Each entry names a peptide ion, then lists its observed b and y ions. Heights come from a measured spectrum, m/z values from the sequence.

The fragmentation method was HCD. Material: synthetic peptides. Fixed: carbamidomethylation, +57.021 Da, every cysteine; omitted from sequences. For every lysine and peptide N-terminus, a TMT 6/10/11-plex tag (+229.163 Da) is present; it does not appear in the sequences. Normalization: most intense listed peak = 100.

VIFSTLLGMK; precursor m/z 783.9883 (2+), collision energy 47
[
329.239,100.00% [b1]
376.276,27.00% [y1]
442.323,49.00% [b2]
507.316,11.00% [y2]
564.338,27.00% [y3]
589.391,21.00% [b3]
676.423,18.99% [b4]
677.422,20.00% [y4]
777.471,14.00% [b5]
790.506,5.00% [y5]
890.555,6.00% [b6]
891.553,4.00% [y6]
978.586,3.00% [y7]
1003.639,2.00% [b7]
1060.660,1.00% [b8]
1125.654,1.00% [y8]
]

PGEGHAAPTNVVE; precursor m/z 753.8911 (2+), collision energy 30
[
148.060,2.00% [y1]
247.129,3.00% [y2]
389.706,5.00% [b6(2+)]
425.224,17.00% [b7(2+)]
473.751,1.00% [b8(2+)]
513.287,3.00% [b3]
524.275,6.00% [b9(2+)]
570.308,2.00% [b4]
581.296,62.01% [b10(2+)]
630.830,100.00% [b11(2+)]
658.341,13.00% [y6]
680.365,22.00% [b12(2+)]
707.367,7.00% [b5]
729.378,3.00% [y7]
778.405,18.01% [b6]
849.442,50.98% [b7]
946.494,1.00% [b8]
1047.542,1.00% [b9]
1161.585,2.00% [b10]
]

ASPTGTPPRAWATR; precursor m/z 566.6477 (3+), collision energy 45
[
175.119,100.00% [y1]
276.167,6.00% [y2]
301.207,39.99% [b1]
347.204,8.00% [y3]
388.239,89.01% [b2]
429.241,3.00% [y7(2+)]
477.767,12.00% [y8(2+)]
485.292,2.00% [b3]
533.283,10.00% [y4]
547.811,6.00% [b9(2+)]
583.330,3.00% [b10(2+)]
586.340,16.00% [b4]
604.320,22.00% [y5]
607.325,4.00% [y11(2+)]
643.361,36.01% [b5]
655.852,8.00% [y12(2+)]
676.370,5.00% [b11(2+)]
699.368,7.00% [y13(2+)]
744.409,16.00% [b6]
762.412,6.00% [b13(2+)]
841.462,16.00% [b7]
938.514,21.00% [b8]
954.527,3.00% [y8]
]

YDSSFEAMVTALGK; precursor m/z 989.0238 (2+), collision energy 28
[
376.276,33.01% [y1]
393.234,35.01% [b1]
433.297,91.99% [y2]
508.260,100.00% [b2]
546.381,42.99% [y3]
595.292,20.00% [b3]
617.418,31.01% [y4]
682.325,20.00% [b4]
718.466,58.01% [y5]
817.534,34.01% [y6]
829.393,20.00% [b5]
948.575,25.00% [y7]
958.436,43.99% [b6]
1019.612,33.01% [y8]
1029.473,34.01% [b7]
1148.655,12.00% [y9]
1160.513,29.00% [b8]
1259.582,23.00% [b9]
1295.723,8.00% [y10]
1360.629,10.00% [b10]
1382.755,6.00% [y11]
1431.666,6.00% [b11]
1469.787,20.00% [y12]
1544.750,11.00% [b12]
1584.814,6.00% [y13]
1601.772,4.00% [b13]
]

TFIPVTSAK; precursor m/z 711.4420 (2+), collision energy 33
[
331.218,23.00% [b1]
376.276,14.00% [y1]
416.260,3.00% [y6(2+)]
447.313,8.00% [y2]
478.286,62.01% [b2]
534.345,10.00% [y3]
591.370,91.99% [b3]
635.393,16.00% [y4]
688.423,2.00% [b4]
734.461,4.00% [y5]
787.492,7.00% [b5]
831.514,100.00% [y6]
888.539,2.00% [b6]
944.598,8.00% [y7]
975.571,1.00% [b7]
1046.608,1.00% [b8]
1091.666,7.00% [y8]
]

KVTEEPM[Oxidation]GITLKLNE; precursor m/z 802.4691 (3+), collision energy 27
[
262.103,3.85% [y2]
343.752,7.69% [b2(2+)]
394.276,11.54% [b3(2+)]
458.797,30.76% [b4(2+)]
523.318,100.00% [b5(2+)]
571.845,26.93% [b6(2+)]
587.428,3.85% [b1]
645.362,26.93% [b7(2+)]
673.873,34.62% [b8(2+)]
680.889,65.38% [y10(2+)]
730.415,53.86% [b9(2+)]
732.445,46.14% [y4]
837.481,3.85% [b11(2+)]
845.529,19.23% [y5]
916.587,11.54% [b4]
946.577,50.00% [y6]
1045.629,46.14% [b5]
1059.661,3.85% [y7]
1116.683,15.38% [y8]
1360.771,11.54% [y10]
]

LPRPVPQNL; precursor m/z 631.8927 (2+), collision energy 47
[
132.102,5.00% [y1]
246.145,6.00% [y2]
343.254,100.00% [b1]
347.234,8.00% [b4(2+)]
374.203,4.00% [y3]
396.768,6.00% [b5(2+)]
440.307,4.00% [b2]
445.295,5.00% [b6(2+)]
471.256,30.00% [y4]
509.324,6.00% [b7(2+)]
566.345,2.00% [b8(2+)]
570.325,1.00% [y5]
596.408,3.00% [b3]
667.377,2.00% [y6]
693.461,2.00% [b4]
792.529,2.00% [b5]
920.531,12.00% [y8]
1017.641,1.00% [b7]
]

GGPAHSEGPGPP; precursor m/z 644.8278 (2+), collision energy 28
[
116.071,3.00% [y1]
213.123,98.00% [y2]
270.145,9.00% [y3]
287.192,2.00% [b1]
344.213,3.00% [b2]
367.198,40.99% [y4]
368.701,5.00% [b6(2+)]
424.219,30.00% [y5]
433.222,7.00% [b7(2+)]
461.733,37.01% [b8(2+)]
510.259,16.00% [b9(2+)]
512.303,11.00% [b4]
538.770,100.00% [b10(2+)]
553.262,3.00% [y6]
587.296,45.00% [b11(2+)]
640.294,6.00% [y7]
649.362,23.00% [b5]
736.394,11.00% [b6]
777.353,3.00% [y8]
865.437,24.00% [b7]
922.458,36.01% [b8]
1076.532,32.01% [b10]
]

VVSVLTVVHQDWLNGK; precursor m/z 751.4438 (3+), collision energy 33
[
329.239,16.00% [b1]
376.276,15.00% [y1]
428.307,8.00% [b2]
433.297,41.99% [y2]
515.339,10.00% [b3]
545.298,6.00% [y7(2+)]
547.340,87.01% [y3]
582.371,47.00% [b9(2+)]
613.828,68.99% [y8(2+)]
646.400,37.99% [b10(2+)]
660.424,60.01% [y4]
663.362,16.00% [y9(2+)]
703.914,100.00% [b11(2+)]
727.492,34.01% [b5]
763.420,7.00% [y11(2+)]
796.954,25.00% [b12(2+)]
828.539,52.98% [b6]
846.503,62.99% [y5]
853.496,12.00% [b13(2+)]
913.012,5.00% [y14(2+)]
927.608,28.00% [b7]
961.530,68.99% [y6]
962.546,28.00% [y15(2+)]
1026.676,70.02% [b8]
1089.589,42.99% [y7]
1226.648,29.00% [y8]
1325.716,6.00% [y9]
]

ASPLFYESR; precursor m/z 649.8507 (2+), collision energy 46
[
175.119,77.98% [y1]
262.151,95.02% [y2]
301.207,68.02% [b1]
388.239,100.00% [b2]
391.194,8.00% [y3]
485.292,10.00% [b3]
554.257,8.00% [y4]
598.376,81.98% [b4]
701.325,8.00% [y5]
745.445,23.00% [b5]
814.409,3.00% [y6]
908.508,2.00% [b6]
911.462,8.00% [y7]
998.494,5.00% [y8]
]

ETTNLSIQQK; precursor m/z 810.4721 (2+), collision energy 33
[
359.213,72.02% [b1]
376.276,72.02% [y1]
460.260,33.01% [b2]
504.334,54.00% [y2]
561.308,24.00% [b3]
632.393,71.00% [y3]
675.351,50.98% [b4]
745.477,30.00% [y4]
788.435,100.00% [b5]
832.509,70.02% [y5]
875.467,50.00% [b6]
945.593,23.00% [y6]
988.551,24.00% [b7]
1059.636,18.01% [y7]
1116.610,24.00% [b8]
1160.684,16.00% [y8]
1244.668,16.00% [b9]
1261.731,28.00% [y9]
]

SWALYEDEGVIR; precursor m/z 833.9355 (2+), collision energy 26
[
175.119,24.00% [y1]
288.203,2.00% [y2]
317.202,23.00% [b1]
444.293,31.01% [y4]
503.282,15.00% [b2]
573.336,100.00% [y5]
574.319,41.99% [b3]
687.403,21.00% [b4]
688.362,15.00% [y6]
817.405,9.00% [y7]
850.466,11.00% [b5]
979.509,18.01% [b6]
980.468,18.99% [y8]
1093.552,14.00% [y9]
1094.536,85.99% [b7]
1164.589,16.00% [y10]
1223.578,16.00% [b8]
1280.600,9.00% [b9]
1350.669,12.00% [y11]
1379.668,11.00% [b10]
1492.752,11.00% [b11]
]

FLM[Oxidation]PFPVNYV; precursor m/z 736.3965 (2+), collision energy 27
[
281.150,18.99% [y2]
395.193,9.00% [y3]
490.323,5.00% [b2]
591.314,32.01% [y5]
637.358,41.99% [b3]
734.411,4.00% [b4]
835.435,5.00% [y7]
881.479,100.00% [b5]
1077.600,29.00% [b7]
1191.643,20.00% [b8]
]

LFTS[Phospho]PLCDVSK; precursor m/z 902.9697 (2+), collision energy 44
[
343.254,100.00% [b1]
376.276,33.01% [y1]
463.308,40.99% [y2]
490.323,47.00% [b2]
562.376,35.01% [y3]
591.370,14.00% [b3]
677.403,11.00% [y4]
837.434,13.00% [y5]
950.518,4.00% [y6]
1047.571,13.00% [y7]
]